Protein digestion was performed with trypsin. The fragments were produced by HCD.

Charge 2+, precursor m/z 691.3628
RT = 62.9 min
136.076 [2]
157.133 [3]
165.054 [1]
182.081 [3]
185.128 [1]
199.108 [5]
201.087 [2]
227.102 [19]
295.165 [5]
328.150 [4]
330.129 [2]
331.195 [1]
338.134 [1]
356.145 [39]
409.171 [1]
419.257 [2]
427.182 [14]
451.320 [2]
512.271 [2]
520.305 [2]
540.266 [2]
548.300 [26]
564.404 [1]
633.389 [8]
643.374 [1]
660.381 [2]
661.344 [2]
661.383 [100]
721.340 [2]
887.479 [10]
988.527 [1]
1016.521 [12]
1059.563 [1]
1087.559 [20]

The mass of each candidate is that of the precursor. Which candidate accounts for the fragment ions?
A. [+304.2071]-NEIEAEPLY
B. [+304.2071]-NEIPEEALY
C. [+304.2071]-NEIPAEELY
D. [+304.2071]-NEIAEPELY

B, namely [+304.2071]-NEIPEEALY.

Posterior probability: 99%
Peaks accounted for: 182.081 [y1+], 295.165 [y2+], 721.340 [y6+], 419.257 [b1+], 548.300 [b2+], 661.383 [b3+], 887.479 [b5+], 1016.521 [b6+], 1087.559 [b7+], 643.374 [b3-H2O+], 520.305 [a2+], 633.389 [a3+], 988.527 [a6+], 1059.563 [a7+], 157.133 [int. AL-CO], 185.128 [int. AL], 199.108 [int. PE-CO], 201.087 [int. EA], 227.102 [int. PE], 330.129 [int. EEA], 338.134 [int. PEE-H2O], 356.145 [int. PEE], 427.182 [int. PEEA], 540.266 [int. PEEAL], 136.076 [imm(Y)]